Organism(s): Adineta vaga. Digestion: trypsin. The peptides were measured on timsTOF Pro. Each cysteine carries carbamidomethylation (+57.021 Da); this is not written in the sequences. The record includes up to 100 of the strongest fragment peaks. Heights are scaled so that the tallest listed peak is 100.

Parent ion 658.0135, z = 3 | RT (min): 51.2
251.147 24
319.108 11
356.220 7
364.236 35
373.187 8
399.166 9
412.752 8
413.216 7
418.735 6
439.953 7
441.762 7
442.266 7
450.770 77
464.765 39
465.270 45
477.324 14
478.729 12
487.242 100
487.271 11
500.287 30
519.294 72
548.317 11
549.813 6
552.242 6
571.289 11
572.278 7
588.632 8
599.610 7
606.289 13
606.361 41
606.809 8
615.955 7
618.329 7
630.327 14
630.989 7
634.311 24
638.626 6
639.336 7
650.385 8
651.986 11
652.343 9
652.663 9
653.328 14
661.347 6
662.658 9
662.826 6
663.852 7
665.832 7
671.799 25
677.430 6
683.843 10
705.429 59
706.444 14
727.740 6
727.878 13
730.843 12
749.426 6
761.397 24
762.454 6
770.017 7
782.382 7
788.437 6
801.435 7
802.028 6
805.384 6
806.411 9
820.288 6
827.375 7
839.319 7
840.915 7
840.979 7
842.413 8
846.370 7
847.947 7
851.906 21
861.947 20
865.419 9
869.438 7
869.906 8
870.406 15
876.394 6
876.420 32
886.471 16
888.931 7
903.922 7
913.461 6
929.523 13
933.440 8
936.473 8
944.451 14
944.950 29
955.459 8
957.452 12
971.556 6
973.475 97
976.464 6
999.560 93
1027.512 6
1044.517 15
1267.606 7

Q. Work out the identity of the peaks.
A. 519.294: y4; 761.397: y6; 876.420: y7; 973.475: y8; 487.242: y8²⁺; 1044.517: y9; 571.289: y10²⁺; 1267.606: y12; 634.311: y12²⁺; 683.843: y13²⁺; 251.147: b2; 364.236: b3; 477.324: b4; 606.361: b5; 705.429: b6; 762.454: b7; 464.765: b9²⁺; 999.560: b10; 500.287: b10²⁺; 913.461: b17²⁺; 630.327: y5-NH3; 955.459: y8-H2O; 478.729: y8-NH3²⁺; 840.915: b16-NH3²⁺; 652.343: p-NH3³⁺; 356.220: IIE internal; 373.187: QPF internal; 552.242: PDNQP internal; 465.270: b9²⁺ iso1

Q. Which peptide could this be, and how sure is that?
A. LHIIEVGS[-18.0106]PAPDNQPFQK
P(correct): 90%